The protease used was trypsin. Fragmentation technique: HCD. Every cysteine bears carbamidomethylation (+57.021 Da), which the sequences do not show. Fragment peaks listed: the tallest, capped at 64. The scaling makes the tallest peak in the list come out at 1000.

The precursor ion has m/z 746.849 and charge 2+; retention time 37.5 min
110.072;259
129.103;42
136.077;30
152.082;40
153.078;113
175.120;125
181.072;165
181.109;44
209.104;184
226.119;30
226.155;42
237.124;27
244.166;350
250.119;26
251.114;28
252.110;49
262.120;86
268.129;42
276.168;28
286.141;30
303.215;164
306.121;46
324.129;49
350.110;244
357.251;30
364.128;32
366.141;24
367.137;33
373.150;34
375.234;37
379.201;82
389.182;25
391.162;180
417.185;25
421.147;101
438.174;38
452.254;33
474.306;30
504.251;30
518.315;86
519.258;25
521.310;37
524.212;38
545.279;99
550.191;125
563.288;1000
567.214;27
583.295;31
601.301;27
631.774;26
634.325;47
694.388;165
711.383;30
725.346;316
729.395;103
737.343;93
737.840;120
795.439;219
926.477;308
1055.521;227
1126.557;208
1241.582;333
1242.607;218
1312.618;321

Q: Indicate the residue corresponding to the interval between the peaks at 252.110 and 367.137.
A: Spacing 115.027 -> aspartate (D), residue mass 115.027.

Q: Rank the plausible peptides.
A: (+43.01)-HADAEMTGYVVTR (firm)

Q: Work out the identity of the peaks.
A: y1 at 175.120, y2 at 276.168, y3 at 375.234, y4 at 474.306, y6 at 694.388, y7 at 795.439, y8 at 926.477, y9 at 1055.521, y10 at 1126.557, y11 at 1241.582, y12 at 1312.618, b1 at 181.072, b2 at 252.110, b3 at 367.137, b4 at 438.174, b5 at 567.214, y9-H2O++ at 519.258, a1 at 153.078, p-H2O++ at 737.840, immonium H at 110.072, immonium Y at 136.077

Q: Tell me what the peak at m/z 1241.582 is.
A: The peak at m/z 1241.582 is the ion y11, which here means the last 11 residues (DAEMTGYVVTR), charge 1+.